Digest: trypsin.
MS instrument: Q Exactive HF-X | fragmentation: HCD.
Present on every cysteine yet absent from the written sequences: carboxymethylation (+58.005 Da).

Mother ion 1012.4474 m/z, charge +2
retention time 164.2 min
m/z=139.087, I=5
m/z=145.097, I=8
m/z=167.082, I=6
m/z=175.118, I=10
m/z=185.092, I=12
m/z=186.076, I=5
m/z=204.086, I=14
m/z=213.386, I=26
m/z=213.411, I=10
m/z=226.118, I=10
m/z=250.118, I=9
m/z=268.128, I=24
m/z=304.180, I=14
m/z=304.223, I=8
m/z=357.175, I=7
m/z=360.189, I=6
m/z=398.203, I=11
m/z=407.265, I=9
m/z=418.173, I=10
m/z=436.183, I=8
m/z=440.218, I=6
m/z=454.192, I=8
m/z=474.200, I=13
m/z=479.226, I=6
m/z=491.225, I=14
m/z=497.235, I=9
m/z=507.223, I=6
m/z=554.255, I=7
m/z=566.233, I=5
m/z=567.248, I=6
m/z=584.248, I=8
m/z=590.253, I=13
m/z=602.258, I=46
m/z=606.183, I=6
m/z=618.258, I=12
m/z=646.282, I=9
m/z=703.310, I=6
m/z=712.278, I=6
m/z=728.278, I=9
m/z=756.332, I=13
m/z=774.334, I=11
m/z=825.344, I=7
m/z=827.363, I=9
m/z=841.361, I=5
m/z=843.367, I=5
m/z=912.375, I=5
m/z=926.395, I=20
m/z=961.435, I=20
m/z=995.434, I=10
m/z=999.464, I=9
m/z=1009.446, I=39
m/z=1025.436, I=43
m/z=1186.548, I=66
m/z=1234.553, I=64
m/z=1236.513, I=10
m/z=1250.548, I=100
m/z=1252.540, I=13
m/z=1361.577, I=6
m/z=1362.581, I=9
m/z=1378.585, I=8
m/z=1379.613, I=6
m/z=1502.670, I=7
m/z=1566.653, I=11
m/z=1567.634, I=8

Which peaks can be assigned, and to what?
175.118 (y1) | 567.248 (y5) | 728.278 (y6) | 841.361 (y7) | 1025.436 (y9) | 1250.548 (y11) | 1378.585 (y12) | 1566.653 (y14) | 926.395 (y17^2) | 357.175 (b4) | 646.282 (b7) | 774.334 (b8) | 999.464 (b10) | 961.435 (y9-CH4SO) | 1186.548 (y11-CH4SO) | 1361.577 (y12-NH3) | 1502.670 (y14-CH4SO) | 825.344 (y15-H2O^2) | 440.218 (b5-H2O) | 497.235 (b6-H2O) | 756.332 (b8-H2O) | 145.097 (a2) | 418.173 (int TGMQ) | 474.200 (int PSTGM) | 602.258 (int PSTGMQ) | 1362.581 (y12-NH3+i)

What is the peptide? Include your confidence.
#1 TAPSTGMQPQPSLCSSAM[+15.9949]R [firm]

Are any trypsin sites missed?
No, none.

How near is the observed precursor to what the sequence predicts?
From the calculated m/z, 1012.4477, an error of -0.3 ppm follows.